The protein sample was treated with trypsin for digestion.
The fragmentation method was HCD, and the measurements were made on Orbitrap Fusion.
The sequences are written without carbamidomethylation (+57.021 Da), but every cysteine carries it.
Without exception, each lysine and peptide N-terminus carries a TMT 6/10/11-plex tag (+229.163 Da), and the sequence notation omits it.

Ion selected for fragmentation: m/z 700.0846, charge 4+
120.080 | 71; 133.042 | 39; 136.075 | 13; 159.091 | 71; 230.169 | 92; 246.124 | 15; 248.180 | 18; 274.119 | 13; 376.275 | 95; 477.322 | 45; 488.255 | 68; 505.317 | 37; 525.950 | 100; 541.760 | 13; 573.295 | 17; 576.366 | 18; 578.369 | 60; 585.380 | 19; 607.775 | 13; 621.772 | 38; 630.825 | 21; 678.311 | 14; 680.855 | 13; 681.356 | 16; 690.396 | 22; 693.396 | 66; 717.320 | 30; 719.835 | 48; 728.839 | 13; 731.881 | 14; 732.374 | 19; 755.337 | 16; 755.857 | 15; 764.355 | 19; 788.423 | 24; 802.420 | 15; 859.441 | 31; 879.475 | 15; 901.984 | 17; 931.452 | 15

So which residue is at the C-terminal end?
Residue: lysine (K).

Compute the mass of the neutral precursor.
Evaluating 4 × (m/z − 1.00728) gives 2796.309 Da.

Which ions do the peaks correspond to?
376.275 is y1, 505.317 is y2, 690.396 is y4, 541.760 is b7^2, 621.772 is b8^2, 678.311 is b9^2, 728.839 is b10^2, 764.355 is b11^2, 719.835 is b10-H2O^2, 120.080 is immonium F, 133.042 is immonium C(cam), 230.169 is cleaved tag

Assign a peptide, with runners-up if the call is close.
INM[+15.9949]PHEDCITALCFCNAEK
Estimated probability: 0.99
Lower-ranked matches: -

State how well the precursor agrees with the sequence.
-0.6 ppm, based on a calculated m/z of 700.0850.

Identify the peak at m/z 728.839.
m/z 728.839 is labelled b10^2, which refers to the first 10 residues (INMPHEDCIT), charge 2+.